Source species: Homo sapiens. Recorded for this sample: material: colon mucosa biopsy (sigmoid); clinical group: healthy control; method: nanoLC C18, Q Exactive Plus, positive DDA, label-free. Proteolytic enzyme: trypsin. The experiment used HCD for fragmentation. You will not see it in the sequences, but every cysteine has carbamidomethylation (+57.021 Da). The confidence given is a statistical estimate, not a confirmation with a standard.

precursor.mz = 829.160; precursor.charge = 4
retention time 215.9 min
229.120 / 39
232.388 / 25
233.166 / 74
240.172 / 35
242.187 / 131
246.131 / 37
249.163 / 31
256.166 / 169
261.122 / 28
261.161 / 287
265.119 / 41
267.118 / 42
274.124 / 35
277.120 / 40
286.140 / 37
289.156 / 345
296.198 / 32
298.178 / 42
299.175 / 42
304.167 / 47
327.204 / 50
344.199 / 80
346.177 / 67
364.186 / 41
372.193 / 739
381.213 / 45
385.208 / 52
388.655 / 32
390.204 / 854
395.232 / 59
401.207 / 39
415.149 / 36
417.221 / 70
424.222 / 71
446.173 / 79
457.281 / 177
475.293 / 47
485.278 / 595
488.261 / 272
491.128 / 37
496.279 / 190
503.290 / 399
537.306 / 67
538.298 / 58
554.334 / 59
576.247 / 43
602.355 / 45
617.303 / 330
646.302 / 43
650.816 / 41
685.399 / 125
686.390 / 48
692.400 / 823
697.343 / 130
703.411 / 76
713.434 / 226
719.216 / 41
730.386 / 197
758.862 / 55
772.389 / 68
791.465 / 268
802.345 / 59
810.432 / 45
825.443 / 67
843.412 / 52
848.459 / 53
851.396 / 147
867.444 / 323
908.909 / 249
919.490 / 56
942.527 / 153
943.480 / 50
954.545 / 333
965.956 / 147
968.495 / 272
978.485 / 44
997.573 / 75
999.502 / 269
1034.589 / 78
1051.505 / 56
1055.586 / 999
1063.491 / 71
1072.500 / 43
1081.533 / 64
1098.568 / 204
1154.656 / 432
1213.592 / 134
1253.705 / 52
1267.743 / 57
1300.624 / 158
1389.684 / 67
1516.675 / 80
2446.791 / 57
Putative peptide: AALANLCIGDVITAIDGENTSNMTHLEAQNR with an M+1 precursor
Confidence: 90%
Alternatives: -
Modified residues: only the fixed ones; Monoisotopic mass: 3311.5874 Da; Intensity explained: 27%; Backbone bonds with an ion: 16 of 30; Measured neutral mass: 3312.611 Da (M+1 peak); Stretches of unproven order: A1-L3, N5-L6, C7-D10, T13-I15, G17-T20, N22-M23, Q29-R31
Peak assignments:
- y3, 417.221
- y4, 488.261
- y5, 617.303
- y6, 730.386
- y7, 867.444
- y8, 968.495
- y10, 1213.592
- y11, 1300.624
- y11²⁺, 650.816
- y15²⁺, 851.396
- y16²⁺, 908.909
- y19²⁺, 1051.505
- b3, 256.166
- b4, 327.204
- b6, 554.334
- b10, 999.502
- b11, 1098.568
- b5-NH3, 424.222
- b6-NH3, 537.306
- b7-NH3, 697.343
- b8-NH3, 810.432
- b11-NH3, 1081.533
- internal-IGD, 286.140
- internal-LAN, 299.175
- internal-IGDV, 385.208
- internal-TAID, 401.207
- internal-CIGD, 446.173